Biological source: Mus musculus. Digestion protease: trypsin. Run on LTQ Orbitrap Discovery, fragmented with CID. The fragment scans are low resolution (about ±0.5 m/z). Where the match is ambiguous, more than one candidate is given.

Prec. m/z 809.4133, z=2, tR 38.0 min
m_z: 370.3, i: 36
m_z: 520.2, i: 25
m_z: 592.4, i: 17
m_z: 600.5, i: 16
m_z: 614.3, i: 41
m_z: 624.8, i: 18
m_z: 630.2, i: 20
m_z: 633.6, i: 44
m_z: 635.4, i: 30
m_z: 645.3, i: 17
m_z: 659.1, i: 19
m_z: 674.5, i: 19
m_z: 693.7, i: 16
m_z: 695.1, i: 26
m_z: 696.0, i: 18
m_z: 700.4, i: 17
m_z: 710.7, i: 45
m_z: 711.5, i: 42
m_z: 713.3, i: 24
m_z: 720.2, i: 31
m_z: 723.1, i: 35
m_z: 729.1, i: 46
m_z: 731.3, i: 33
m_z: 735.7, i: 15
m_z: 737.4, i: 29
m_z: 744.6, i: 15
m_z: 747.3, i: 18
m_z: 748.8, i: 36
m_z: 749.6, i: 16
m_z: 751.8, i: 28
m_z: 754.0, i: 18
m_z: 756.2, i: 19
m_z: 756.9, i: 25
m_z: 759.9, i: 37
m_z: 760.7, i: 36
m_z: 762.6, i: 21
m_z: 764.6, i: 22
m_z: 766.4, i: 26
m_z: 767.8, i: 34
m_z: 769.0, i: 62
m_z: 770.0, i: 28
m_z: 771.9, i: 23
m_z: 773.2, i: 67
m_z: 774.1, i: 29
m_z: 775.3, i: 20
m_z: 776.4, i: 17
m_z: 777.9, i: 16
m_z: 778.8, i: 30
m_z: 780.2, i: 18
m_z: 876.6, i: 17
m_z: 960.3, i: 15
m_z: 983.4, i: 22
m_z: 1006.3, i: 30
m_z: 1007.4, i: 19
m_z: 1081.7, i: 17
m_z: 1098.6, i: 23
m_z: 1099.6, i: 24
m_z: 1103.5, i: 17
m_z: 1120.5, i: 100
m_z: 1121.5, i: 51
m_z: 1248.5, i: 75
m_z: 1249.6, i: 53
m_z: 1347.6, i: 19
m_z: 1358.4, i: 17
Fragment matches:
| m/z | ion |
|---|---|
| 1120.5 | y9 |
| 1248.5 | y10 |
| 1249.6 | y10 isotope |
| 1121.5 | y9 isotope |
| 614.3 | b10²⁺ |
| 370.3 | b3 |
| 635.4 | y5 |
| 1006.3 | y8 |
| 520.2 | y4 |
| 1098.6 | b9 |
| 983.4 | b8 |
| 674.5 | y11²⁺ |
| 1007.4 | y8 isotope |
| 1347.6 | y11 |
| 624.8 | y10²⁺ |
| 1103.5 | y9-NH3 |
| 1081.7 | b9-NH3 |
Top hit: [Carbamidomethyl]-VNVKNEEIDEMIK, probability 65%; or something unlisted, probability 35%
Neutral mass: 1616.812 Da